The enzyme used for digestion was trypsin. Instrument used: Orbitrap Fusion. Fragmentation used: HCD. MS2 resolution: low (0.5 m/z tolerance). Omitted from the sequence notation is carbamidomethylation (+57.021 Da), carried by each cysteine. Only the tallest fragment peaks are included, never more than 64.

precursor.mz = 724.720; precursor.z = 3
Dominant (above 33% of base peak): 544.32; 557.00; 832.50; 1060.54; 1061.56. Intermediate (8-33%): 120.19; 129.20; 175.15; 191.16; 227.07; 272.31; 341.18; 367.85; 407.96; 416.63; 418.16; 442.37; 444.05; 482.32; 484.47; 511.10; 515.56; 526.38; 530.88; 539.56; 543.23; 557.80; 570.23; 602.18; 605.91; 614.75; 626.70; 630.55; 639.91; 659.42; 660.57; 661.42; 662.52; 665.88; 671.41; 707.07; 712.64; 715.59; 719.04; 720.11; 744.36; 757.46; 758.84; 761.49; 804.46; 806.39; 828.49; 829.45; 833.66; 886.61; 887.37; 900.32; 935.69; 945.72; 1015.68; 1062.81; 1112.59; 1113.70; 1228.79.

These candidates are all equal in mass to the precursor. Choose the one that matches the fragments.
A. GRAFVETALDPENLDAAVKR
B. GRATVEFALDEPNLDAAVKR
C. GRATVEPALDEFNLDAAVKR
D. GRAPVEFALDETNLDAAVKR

Answer: A
For the b and y ions, the match counts are 19 for A, 17 for B, 10 for C and 10 for D.

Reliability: 0.99
Ion assignments:
120.19	F immonium
175.15	y1
444.05	y8²⁺
526.38	y5-H2O
530.88	b10²⁺
544.32	y5
557.00	y10²⁺
614.75	y11²⁺
659.42	y6
719.04	p-H2O³⁺
744.36	b7-NH3
761.49	b7
832.50	b8
833.66	b8 M+1
886.61	y8
935.69	b18²⁺ or y17-H2O²⁺
945.72	b9
1015.68	y9
1060.54	b10
1112.59	y10